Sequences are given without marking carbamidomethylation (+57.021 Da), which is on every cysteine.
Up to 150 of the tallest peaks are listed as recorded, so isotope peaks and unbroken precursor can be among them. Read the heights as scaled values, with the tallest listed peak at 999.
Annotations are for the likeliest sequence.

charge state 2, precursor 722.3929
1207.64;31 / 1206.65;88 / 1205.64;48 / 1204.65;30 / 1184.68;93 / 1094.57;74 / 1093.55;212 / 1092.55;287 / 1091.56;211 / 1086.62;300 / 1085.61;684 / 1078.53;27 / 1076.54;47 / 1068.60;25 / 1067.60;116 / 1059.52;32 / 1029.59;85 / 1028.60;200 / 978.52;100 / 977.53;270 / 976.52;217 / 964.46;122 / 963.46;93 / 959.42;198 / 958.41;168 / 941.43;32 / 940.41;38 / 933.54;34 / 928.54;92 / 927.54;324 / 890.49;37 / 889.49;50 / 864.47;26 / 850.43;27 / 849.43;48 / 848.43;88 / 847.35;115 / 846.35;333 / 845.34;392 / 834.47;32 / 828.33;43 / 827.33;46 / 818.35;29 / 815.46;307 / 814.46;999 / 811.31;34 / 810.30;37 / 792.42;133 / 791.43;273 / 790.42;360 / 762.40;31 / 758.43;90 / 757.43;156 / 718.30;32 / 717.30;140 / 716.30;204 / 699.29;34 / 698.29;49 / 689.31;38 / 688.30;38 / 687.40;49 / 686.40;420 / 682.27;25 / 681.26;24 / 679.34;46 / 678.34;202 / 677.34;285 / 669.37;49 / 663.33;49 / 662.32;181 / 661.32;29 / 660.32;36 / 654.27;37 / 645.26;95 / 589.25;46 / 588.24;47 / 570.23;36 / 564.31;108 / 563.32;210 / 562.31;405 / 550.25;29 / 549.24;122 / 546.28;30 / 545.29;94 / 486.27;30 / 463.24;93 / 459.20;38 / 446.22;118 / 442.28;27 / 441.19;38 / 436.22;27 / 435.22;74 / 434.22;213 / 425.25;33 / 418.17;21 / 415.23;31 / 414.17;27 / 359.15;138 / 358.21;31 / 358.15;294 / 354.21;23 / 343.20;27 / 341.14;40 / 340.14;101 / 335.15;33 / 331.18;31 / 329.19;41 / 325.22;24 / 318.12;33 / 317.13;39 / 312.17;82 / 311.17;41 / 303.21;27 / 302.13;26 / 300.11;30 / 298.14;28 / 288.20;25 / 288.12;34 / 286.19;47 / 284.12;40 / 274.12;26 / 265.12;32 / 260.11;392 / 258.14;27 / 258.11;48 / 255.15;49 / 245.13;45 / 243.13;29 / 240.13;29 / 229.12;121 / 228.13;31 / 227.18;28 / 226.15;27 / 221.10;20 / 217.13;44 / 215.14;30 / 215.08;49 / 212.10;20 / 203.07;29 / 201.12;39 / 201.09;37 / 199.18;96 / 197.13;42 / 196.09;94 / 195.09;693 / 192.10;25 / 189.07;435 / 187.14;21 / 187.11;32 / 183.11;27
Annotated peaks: 329.19: y3 +GPR; 442.28: y4 +L; 686.40: y6 +PF; 757.43: y7 +A; 814.46: y8 +G; 927.54: y9 +I; 1028.60: y10 +T; 1085.61: y11 +G; 1184.68: y12 +V; 189.07: b2 +GM; 260.11: b3 +A; 255.15: y2-NH3; 312.17: y3-NH3; 425.25: y4-NH3; 669.37: y6-NH3; 1067.60: y11-H2O; 228.13: AVG internal; 240.13: VGT-H2O internal; 258.14: VGT internal; 358.21: PFL internal; 687.40: y6 isotope; 758.43: y7 isotope; 815.46: y8 isotope; 928.54: y9 isotope; 1068.60: y11-H2O isotope; 1086.62: y11 isotope
Peptide candidates:
* GMAVGTIGAPFLGPR | very high
Elemental formula: C65H106N18O17S
Theoretical neutral mass: 1442.7704 Da
Precursor error: +0.6 ppm
Bond coverage: 10 of 14
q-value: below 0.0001
Protein match: RNA polymerase-like protein (LMXM_31_1280, E9B2Q3)
Protein's organism: Leishmania mexicana
Order taken from the database: G1-M2, P10-F11, G13-R15
Likely interfering peptide: GHYTEGAELIDSVLDVCRK, charge 3, m/z 721.36; its peaks: 195.09: b2; 303.21: y2; 358.15: b3; 459.20: b4; 463.24: y3; 562.31: y4; 645.26: b6; 677.34: y5; 716.30: b7; 790.42: y6; 845.34: b8; 889.49: y7; 976.52: y8; 1091.56: y9

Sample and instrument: The analysed material came from Leishmania mexicana MHOM/GT/2001/U1103. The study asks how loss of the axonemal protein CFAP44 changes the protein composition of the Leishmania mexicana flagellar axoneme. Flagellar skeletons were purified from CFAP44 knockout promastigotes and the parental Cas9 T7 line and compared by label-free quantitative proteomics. Promastigotes extracted with 1% octylglucoside, then 1M NaCl; flagellar skeletons purified by sucrose gradient centrifugation; FASP tryptic digestion; LC-MS/MS on Q Exactive; label-free quantitation (SINQ). Experimental condition: strain: MHOM/GT/2001/U1103 Cas9 T7; material: flagellar skeletons (axonemes) of promastigotes; genotype: parental (Cas9 T7); extract: detergent- and salt-insoluble flagellar skeleton fraction. The proteins were cleaved with trypsin. Which instrument and fragmentation? Q Exactive and HCD.